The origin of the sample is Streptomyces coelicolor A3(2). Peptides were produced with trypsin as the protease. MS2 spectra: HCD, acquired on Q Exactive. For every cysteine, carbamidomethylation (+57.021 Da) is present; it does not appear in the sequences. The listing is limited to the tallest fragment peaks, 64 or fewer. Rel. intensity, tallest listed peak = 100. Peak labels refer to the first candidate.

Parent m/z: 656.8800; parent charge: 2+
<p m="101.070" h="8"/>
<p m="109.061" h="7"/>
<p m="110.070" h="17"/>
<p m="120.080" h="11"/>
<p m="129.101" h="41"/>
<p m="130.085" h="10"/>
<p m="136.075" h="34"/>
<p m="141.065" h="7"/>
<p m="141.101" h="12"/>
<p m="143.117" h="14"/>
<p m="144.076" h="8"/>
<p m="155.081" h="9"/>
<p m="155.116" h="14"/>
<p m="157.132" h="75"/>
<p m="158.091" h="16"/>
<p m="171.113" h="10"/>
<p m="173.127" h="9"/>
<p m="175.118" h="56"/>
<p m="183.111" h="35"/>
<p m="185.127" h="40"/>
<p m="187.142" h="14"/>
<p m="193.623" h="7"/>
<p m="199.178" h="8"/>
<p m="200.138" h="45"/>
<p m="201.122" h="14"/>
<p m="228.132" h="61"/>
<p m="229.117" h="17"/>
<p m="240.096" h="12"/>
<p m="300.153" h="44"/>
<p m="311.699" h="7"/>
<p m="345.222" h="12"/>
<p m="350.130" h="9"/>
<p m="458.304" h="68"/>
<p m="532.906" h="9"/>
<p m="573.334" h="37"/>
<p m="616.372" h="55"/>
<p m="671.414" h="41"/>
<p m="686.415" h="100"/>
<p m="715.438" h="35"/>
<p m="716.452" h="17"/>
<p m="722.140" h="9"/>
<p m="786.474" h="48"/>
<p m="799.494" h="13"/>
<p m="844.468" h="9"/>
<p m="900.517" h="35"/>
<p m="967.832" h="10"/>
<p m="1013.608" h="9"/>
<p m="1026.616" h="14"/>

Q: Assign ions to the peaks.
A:
y1	175.118
y6	616.372
y7	715.438
y8	786.474
y9	900.517
y10	1013.608
b2	185.127
b3	300.153
y1-17	158.091
a2	157.132

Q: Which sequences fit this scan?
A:
- ALDLNAVSGILAR - 0.99

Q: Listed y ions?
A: y1, y6, y7, y8, y9 and y10.

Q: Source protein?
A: ATP-dependent 6-phosphofructokinase 2 (pfkA2, Q9L1L8), residues 51 to 63.

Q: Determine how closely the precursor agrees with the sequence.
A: The calculated m/z is 656.8828, so the error is -4.3 ppm.

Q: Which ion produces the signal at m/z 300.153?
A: The ion b3 accounts for m/z 300.153: the first 3 residues (ALD), charge 1+.